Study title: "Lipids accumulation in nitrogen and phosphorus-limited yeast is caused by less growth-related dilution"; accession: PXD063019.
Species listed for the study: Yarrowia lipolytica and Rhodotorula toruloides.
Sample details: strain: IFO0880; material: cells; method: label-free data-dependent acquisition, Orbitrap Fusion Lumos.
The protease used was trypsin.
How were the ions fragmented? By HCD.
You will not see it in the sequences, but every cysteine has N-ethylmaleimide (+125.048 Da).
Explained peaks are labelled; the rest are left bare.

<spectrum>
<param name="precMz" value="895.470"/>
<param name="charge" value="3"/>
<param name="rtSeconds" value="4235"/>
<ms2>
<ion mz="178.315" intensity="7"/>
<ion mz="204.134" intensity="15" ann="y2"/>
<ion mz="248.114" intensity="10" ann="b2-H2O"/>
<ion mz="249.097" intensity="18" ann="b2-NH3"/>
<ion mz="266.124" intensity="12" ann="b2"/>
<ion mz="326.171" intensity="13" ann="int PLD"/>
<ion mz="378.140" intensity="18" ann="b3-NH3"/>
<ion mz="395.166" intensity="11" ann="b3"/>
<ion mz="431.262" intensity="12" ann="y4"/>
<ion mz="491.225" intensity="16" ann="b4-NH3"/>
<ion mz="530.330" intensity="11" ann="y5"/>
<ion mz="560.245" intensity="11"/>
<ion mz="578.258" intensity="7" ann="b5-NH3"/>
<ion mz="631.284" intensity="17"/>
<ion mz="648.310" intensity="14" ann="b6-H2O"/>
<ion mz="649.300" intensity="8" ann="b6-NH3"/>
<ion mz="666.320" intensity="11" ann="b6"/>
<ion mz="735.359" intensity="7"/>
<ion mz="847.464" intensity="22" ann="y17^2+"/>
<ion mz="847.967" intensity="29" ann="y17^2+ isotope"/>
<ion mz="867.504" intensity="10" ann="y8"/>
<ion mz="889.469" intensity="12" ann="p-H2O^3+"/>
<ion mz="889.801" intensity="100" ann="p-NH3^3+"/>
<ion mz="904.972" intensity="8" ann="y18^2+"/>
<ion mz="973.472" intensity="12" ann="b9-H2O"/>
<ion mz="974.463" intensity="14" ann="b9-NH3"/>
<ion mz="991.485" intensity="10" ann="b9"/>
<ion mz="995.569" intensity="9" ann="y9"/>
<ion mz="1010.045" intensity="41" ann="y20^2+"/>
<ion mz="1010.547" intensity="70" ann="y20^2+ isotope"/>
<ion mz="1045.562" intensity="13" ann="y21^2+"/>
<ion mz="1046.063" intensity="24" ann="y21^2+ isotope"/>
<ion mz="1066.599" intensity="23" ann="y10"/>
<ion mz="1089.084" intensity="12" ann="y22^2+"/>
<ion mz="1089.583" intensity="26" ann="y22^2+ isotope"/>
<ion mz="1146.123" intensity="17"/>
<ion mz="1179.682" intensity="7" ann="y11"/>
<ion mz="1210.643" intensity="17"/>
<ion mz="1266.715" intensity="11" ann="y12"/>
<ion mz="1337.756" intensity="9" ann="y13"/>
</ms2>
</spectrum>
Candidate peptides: {"QHELSAPLDPTSAASLAQSHIVNIGK": "very high, 99%"}
Calculated monoisotopic mass: 2683.3929 Da; Order not fixed by the main ion series: Q1-H2, P7-L8, P10-A13, S19-I21, N23-I24, G25-K26